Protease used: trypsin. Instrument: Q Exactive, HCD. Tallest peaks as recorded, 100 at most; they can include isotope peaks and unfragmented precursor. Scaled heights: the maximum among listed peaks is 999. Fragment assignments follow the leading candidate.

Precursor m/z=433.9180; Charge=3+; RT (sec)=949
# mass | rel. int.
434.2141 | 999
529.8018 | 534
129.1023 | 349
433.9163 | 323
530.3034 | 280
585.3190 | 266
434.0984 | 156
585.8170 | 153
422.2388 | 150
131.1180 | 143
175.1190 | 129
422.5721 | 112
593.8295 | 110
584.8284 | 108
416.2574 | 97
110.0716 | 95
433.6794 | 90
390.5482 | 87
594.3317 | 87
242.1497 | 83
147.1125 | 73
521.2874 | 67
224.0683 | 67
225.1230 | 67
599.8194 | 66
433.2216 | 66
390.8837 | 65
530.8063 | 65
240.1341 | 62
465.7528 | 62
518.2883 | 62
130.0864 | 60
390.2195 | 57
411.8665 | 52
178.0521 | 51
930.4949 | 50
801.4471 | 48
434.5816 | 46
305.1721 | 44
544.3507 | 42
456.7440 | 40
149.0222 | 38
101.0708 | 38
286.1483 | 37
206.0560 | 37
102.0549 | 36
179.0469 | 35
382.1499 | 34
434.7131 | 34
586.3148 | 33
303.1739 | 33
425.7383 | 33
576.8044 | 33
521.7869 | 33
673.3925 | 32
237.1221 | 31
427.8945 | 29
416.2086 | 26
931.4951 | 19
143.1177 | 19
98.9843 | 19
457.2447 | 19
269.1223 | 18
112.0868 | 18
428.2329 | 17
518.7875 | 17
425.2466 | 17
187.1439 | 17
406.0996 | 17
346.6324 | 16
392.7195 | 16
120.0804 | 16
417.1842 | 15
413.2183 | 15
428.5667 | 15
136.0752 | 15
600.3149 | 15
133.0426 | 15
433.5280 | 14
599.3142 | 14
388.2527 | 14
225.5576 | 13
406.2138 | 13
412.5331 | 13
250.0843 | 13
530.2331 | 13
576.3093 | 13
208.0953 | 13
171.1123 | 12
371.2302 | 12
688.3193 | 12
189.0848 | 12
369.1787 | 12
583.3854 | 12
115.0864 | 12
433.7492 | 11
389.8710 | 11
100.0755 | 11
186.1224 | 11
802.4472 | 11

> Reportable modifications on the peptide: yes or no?
No, there is none to report.

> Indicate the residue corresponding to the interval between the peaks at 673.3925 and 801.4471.
Here the gap is 128.0546, a match for glutamine (Q) with its residue mass of 128.0586.

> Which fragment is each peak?
529.8018  y8(2+)
433.9163  p(3+)
530.3034  y8(2+) isotope
585.3190  y9-NH3(2+)
585.8170  y9-NH3(2+) isotope
175.1190  y1
593.8295  y9(2+)
584.8284  y9-H2O(2+)
416.2574  y3
594.3317  y9(2+) isotope
242.1497  b2
521.2874  y8-NH3(2+)
225.1230  b2-NH3
530.8063  y8(2+) 2nd isotope
465.7528  y7(2+)
930.4949  y7
801.4471  y6
305.1721  b5-H2O(2+)
544.3507  y4
456.7440  y7-H2O(2+)
101.0708  Imm-Q
286.1483  y2-NH3
102.0549  Imm-E
586.3148  y9-NH3(2+) 2nd isotope
303.1739  y2
521.7869  y8-NH3(2+) isotope
673.3925  y5
931.4951  y7 isotope
457.2447  y7-H2O(2+) isotope
112.0868  Imm-R-NH3
392.7195  y6-NH3(2+)
802.4472  y6 isotope

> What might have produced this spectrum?
LQKEQEKLQR (very strong)